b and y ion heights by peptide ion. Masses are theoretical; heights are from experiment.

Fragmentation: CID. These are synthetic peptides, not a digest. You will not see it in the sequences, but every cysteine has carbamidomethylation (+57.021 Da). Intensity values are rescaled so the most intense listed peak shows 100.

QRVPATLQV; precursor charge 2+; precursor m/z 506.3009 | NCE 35
```
246.145 [10] [y2]
285.167 [2] [b2]
359.229 [4] [y3]
384.235 [27] [b3]
447.761 [100] [b8²⁺]
460.277 [3] [y4]
552.325 [5] [b5]
628.366 [11] [y6]
653.373 [8] [b6]
727.435 [2] [y7]
766.457 [25] [b7]
894.516 [2] [b8]
```

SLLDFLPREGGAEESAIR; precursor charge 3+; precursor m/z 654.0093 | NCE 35
```
201.123 [5] [b2]
288.203 [1] [y2]
314.207 [5] [b3]
359.240 [1] [y3]
429.234 [6] [b4]
445.222 [1] [y9²⁺]
446.272 [4] [y4]
564.806 [2] [b10²⁺]
575.315 [5] [y5]
576.303 [9] [b5]
587.794 [28] [y11²⁺]
593.317 [2] [b11²⁺]
628.835 [4] [b12²⁺]
636.321 [55] [y12²⁺]
689.387 [16] [b6]
692.863 [18] [y13²⁺]
693.357 [24] [b13²⁺]
704.357 [4] [y6]
757.878 [4] [b14²⁺]
766.397 [39] [y14²⁺]
801.394 [2] [b15²⁺]
823.910 [70] [y15²⁺]
832.416 [1] [y8]
880.452 [100] [y16²⁺]
893.455 [2] [b17²⁺]
```

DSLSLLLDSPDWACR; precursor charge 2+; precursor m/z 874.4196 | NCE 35
```
316.150 [2] [b3]
335.150 [16] [y2]
403.182 [2] [b4]
406.187 [25] [y3]
516.266 [9] [b5]
592.266 [14] [y4]
616.790 [2] [y10²⁺]
629.350 [47] [b6]
673.332 [3] [y11²⁺]
707.293 [11] [y5]
716.848 [5] [y12²⁺]
742.435 [61] [b7]
773.390 [6] [y13²⁺]
804.346 [96] [y6]
816.906 [6] [y14²⁺]
857.461 [58] [b8]
891.378 [90] [y7]
944.494 [58] [b9]
1006.405 [100] [y8]
1041.546 [2] [b10]
1119.489 [69] [y9]
1156.573 [6] [b11]
1232.573 [30] [y10]
1342.652 [22] [b12]
1345.657 [7] [y11]
1413.690 [15] [b13]
1432.689 [3] [y12]
1573.720 [5] [b14]
```